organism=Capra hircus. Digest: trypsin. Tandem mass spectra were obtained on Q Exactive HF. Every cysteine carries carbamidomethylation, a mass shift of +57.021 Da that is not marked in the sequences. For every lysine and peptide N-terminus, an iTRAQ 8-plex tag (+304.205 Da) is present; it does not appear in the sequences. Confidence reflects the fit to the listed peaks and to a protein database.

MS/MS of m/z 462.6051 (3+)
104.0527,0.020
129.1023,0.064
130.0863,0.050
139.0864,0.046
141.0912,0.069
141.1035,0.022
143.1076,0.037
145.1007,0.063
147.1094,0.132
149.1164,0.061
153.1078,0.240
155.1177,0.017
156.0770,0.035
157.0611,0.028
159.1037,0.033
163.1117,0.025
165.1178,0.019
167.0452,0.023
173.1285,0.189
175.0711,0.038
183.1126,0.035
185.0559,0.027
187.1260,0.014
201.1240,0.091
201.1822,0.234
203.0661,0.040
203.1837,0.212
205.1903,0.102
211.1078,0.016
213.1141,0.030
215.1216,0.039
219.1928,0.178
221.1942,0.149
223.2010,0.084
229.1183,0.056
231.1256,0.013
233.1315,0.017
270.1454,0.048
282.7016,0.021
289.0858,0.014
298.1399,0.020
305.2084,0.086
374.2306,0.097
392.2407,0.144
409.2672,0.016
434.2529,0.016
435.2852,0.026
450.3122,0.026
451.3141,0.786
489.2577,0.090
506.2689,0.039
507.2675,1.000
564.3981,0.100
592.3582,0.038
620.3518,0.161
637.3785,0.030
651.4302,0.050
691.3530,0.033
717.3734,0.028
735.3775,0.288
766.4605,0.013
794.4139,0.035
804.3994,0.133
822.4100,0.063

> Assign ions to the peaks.
173.1285 internal-SL-CO | 175.0711 internal-DS-CO | 183.1126 internal-SL-H2O | 185.0559 internal-DS-H2O | 201.1240 internal-SL | 203.0661 internal-DS | 229.1183 internal-DL | 282.7016 y2^2 | 305.2084 cleaved tag | 392.2407 b1 | 451.3141 y1 | 489.2577 b2-H2O | 507.2675 b2 | 564.3981 y2 | 592.3582 a3 | 620.3518 b3 | 651.4302 y3 | 717.3734 b4-H2O | 735.3775 b4 | 766.4605 y4 | 794.4139 a5 | 804.3994 b5-H2O | 822.4100 b5

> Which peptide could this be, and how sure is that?
* SDLDSLK (prob. 0.99)

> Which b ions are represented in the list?
b1, b2, b3, b4 and b5.

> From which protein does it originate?
Triokinase/FMN cyclase (TKFC, A0A452FQN0), residues 87 to 93; number of other genes with the same peptide: 3.

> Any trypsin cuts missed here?
No missed cleavages.